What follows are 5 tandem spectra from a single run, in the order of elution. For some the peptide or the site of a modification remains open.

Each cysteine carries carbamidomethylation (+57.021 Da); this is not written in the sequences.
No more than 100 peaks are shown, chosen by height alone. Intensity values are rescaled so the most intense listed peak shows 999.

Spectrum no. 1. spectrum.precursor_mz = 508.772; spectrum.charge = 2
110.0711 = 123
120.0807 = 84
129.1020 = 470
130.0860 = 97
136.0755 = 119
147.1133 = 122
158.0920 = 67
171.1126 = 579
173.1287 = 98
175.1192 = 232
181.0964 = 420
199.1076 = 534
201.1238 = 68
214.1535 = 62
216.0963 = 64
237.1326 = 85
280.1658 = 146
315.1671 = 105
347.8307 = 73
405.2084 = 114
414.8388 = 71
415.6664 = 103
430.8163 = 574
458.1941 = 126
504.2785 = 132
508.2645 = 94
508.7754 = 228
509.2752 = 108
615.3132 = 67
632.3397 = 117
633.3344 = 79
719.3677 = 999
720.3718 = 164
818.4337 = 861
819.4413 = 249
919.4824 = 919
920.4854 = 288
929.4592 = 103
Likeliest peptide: PTVSQVTER (prob. 99%)
Observed mass: 1015.529 Da
Termini: one end was not made by the enzyme
Explained peaks: 158.09 y1-NH3, 171.11 a2, 173.13 internal TV-CO, 175.12 y1, 181.10 b2-H2O, 199.11 b2, 201.12 internal TV, 216.10 internal SQ, 280.17 b3-H2O, 315.17 internal VSQ, 405.21 y3, 504.28 y4, 508.78 parent²⁺, 509.28 parent²⁺ iso1, 615.31 y5-NH3, 632.34 y5, 719.37 y6, 720.37 y6 iso1, 818.43 y7, 819.44 y7 iso1, 919.48 y8, 920.49 y8 iso1

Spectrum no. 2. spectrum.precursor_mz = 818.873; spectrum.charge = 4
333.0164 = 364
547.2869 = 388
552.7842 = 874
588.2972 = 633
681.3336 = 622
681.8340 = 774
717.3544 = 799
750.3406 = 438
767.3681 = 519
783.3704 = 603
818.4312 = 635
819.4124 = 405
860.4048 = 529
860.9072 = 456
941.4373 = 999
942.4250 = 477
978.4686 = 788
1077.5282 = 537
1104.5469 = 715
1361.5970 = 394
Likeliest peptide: AERPAEETGPQEEEGETAGEAPVSHHAATER (prob. 90%)
Observed mass: 3271.463 Da
Termini: one end was not made by the enzyme
Explained peaks: 547.29 y5, 552.78 y10²⁺, 588.30 y11²⁺, 681.33 y13²⁺, 681.83 y13²⁺ iso1, 767.37 y15²⁺, 783.37 b7, 860.40 y17²⁺, 860.91 y17²⁺ iso1, 941.44 b9, 1104.55 y10

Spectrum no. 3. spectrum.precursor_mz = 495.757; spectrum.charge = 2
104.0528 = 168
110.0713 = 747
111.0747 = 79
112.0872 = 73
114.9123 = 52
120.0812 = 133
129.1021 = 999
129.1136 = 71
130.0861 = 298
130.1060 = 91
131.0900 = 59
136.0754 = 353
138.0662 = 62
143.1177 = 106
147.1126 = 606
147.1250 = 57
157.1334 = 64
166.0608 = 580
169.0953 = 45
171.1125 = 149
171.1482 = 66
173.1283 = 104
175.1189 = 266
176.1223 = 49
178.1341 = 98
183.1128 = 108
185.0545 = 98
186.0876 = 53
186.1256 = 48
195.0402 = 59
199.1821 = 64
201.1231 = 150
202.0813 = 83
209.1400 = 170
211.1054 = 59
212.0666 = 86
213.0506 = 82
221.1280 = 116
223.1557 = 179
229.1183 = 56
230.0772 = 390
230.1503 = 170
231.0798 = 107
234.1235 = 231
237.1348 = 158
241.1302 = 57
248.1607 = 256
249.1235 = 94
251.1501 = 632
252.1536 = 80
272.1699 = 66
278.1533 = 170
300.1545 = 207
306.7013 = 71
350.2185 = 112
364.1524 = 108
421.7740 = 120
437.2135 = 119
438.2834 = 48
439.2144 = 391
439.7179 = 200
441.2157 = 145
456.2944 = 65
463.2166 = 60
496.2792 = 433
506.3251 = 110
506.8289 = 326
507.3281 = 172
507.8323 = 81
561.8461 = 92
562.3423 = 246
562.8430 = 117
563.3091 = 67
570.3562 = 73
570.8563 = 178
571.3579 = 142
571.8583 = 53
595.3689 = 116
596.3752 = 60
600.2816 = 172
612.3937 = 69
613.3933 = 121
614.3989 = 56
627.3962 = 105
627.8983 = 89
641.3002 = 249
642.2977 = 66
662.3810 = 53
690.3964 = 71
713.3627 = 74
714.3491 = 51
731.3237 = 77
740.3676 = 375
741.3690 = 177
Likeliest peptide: IHVAEYMK (prob. 50%) / LHVAEYMK (prob. 50%)
The sequence fits with Ile and with Leu.
Observed mass: 989.499 Da
Explained peaks (top candidate): 104.05 imm. M, 110.07 imm. H, 111.07 imm. H iso1, 129.10 y1-H2O, 130.09 y1-NH3, 130.11 y1-H2O iso1, 131.09 y1-NH3 iso1, 136.08 imm. Y, 147.11 y1, 223.16 a2, 251.15 b2, 252.15 b2 iso1, 278.15 y2, 300.15 internal VAE, 350.22 b3, 364.15 internal AEY, 437.21 internal HVAE, 439.21 y7²⁺, 439.72 y7²⁺ iso1, 441.22 y3, 463.22 internal VAEY, 641.30 y5, 642.30 y5 iso1, 713.36 b6, 740.37 y6, 741.37 y6 iso1

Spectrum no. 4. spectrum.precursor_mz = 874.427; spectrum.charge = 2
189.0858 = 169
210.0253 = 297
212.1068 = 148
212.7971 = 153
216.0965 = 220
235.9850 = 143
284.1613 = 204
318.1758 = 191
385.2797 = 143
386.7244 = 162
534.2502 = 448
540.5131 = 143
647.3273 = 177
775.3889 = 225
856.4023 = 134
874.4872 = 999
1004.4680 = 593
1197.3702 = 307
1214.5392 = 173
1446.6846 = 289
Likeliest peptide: STINTNINDQISEGNK (prob. 90%)
Observed mass: 1746.839 Da
Termini: one end was not made by the enzyme
Explained peaks: 189.09 b2, 216.10 internal NT, 284.16 b3-H2O, 318.18 y3, 534.25 y5, 647.33 y6, 775.39 y7, 1004.47 y9, 1214.54 y11-NH3, 1446.68 y13

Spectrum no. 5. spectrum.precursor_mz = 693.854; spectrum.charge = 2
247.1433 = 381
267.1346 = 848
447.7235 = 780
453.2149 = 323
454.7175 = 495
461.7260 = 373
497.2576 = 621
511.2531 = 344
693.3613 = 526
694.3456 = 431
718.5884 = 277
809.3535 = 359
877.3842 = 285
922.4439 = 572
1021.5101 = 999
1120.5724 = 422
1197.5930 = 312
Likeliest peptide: HKENNEGIVVFT (prob. 80%)
Observed mass: 1385.693 Da
Explained peaks: 247.14 internal VF, 267.13 y2, 453.21 b8-NH3²⁺, 461.73 b8²⁺, 511.25 b9²⁺, 809.35 b7, 922.44 b8, 1021.51 b9, 1120.57 b10

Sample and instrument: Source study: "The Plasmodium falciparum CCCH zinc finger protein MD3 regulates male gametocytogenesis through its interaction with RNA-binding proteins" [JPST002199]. Recorded for this sample: organism: Plasmodium falciparum. The enzyme used for digestion was trypsin. Tandem mass spectra were obtained by HCD.